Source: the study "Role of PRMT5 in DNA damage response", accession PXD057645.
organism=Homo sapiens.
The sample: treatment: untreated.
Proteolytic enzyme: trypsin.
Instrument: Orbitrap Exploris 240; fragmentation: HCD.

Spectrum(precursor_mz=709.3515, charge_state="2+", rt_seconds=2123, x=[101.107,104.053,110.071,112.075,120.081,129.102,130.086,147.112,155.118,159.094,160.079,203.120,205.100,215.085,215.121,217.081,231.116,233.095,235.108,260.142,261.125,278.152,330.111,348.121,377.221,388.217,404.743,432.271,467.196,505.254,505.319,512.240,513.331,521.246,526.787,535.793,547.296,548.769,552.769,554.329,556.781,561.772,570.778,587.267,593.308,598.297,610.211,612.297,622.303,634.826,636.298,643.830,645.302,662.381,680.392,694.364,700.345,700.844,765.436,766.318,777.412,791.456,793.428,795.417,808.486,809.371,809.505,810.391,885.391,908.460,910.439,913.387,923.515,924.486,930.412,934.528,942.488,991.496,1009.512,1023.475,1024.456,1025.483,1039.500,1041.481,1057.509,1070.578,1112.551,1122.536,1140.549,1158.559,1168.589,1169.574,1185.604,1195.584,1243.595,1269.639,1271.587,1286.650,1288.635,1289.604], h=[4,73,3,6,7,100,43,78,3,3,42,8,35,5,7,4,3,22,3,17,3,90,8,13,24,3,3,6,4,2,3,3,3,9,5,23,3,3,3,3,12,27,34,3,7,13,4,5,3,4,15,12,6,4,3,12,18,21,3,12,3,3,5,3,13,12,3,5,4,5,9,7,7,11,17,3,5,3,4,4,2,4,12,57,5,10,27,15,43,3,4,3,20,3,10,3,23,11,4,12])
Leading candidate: MTDFDRFKVMK
Chance of being right: 0.99
Modified residues: none | Theoretical neutral mass: 1416.6894 Da | Precursor mass error: -0.7 ppm | From protein: Large ribosomal subunit protein eL14 (RPL14, P50914) | Location: 104-114 | Residues the ladder does not order: none
Annotated peaks:
101.107,immonium K
104.053,immonium M
120.081,immonium F
129.102,y1-H2O
130.086,y1-NH3
147.112,y1
203.120,internal-VM-CO
205.100,a2
215.085,b2-H2O
217.081,internal-TD
231.116,internal-VM
233.095,b2
260.142,y2-H2O
261.125,y2-NH3
278.152,y2
330.111,b3-H2O
348.121,b3
377.221,y3
404.743,y6^2+
432.271,internal-RFK
505.319,y4
512.240,b8-H2O^2+
521.246,b8^2+
526.787,y8-H2O^2+
535.793,y8^2+
547.296,internal-DRFK
561.772,b9-H2O^2+
570.778,b9^2+
593.308,y9^2+
610.211,b5
634.826,y10-H2O^2+
636.298,b10^2+
643.830,y10^2+
700.345,parent-H2O^2+
700.844,parent-NH3^2+
766.318,b6
791.456,y6-NH3
808.486,y6
885.391,a7
913.387,b7
923.515,y7
1023.475,b8-H2O
1024.456,b8-NH3
1041.481,b8
1070.578,y8
1112.551,a9
1122.536,b9-H2O
1140.549,b9
1168.589,y9-NH3
1185.604,y9
1243.595,a10
1271.587,b10
1286.650,y10